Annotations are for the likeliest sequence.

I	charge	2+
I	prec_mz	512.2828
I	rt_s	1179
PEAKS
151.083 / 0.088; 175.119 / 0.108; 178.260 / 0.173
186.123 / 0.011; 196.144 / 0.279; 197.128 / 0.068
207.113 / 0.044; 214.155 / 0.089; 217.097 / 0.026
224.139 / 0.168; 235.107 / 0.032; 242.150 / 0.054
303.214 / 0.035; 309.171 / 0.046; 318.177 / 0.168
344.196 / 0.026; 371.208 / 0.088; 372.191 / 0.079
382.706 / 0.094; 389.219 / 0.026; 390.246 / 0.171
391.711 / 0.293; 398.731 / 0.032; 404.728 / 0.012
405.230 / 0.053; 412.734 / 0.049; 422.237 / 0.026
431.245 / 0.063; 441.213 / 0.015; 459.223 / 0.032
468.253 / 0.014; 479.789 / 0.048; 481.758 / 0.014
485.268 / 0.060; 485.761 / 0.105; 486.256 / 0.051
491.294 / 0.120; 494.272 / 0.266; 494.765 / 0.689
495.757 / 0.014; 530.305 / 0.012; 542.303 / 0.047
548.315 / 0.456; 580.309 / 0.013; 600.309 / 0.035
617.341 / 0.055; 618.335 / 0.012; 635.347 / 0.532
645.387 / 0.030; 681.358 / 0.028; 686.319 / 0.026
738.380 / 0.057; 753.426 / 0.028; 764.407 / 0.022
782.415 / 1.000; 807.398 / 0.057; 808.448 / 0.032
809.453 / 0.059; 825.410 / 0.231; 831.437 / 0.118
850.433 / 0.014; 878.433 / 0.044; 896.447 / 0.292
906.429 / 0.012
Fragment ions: 782.42: y7; 635.35: y6; 548.32: y5; 391.71: y7++; 390.25: y3; 224.14: b2-H2O; 318.18: y6++; 491.29: y4; 831.44: b8-H2O; 175.12: y1; 382.71: y7-H2O++; 214.16: a2; 371.21: b3-H2O; 372.19: b3-NH3; 617.34: y6-H2O; 242.15: b2; 309.17: y6-H2O++; 207.11: FS-CO internal; 303.21: y2; 235.11: FS internal; 459.22: b4-NH3; 389.22: b3; 217.10: FS-H2O internal; 764.41: y7-H2O; 530.31: y5-H2O
Top hit: QIFSGTSKR
Probability: 0.99
Runners-up: nothing close
Mods: none
Chemical formula: C44H74N14O14
Calculated monoisotopic mass: 1022.5509 Da
Precursor error: +0.2 ppm
Intensity explained: 55%
Bonds covered: 7 of 8
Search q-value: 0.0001
Organism: Homo sapiens
Order not fixed by the main ion series: Q1-I2
Probably co-isolated: KASGTLREY, charge 2, m/z 512.77; its peaks: 344.20: b4; 580.31: y4; 681.36: y5; 738.38: y6; 825.41: y7; 896.45: y8

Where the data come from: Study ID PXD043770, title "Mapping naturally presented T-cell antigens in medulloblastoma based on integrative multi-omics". Species: Homo sapiens. Recorded for this sample: material: brain tumor tissue; clinical group: medulloblastoma; extract: HLA class I immunoprecipitation (W6/32). No protease step here; the peptides were measured undigested. Acquired on Orbitrap Fusion Lumos with CID.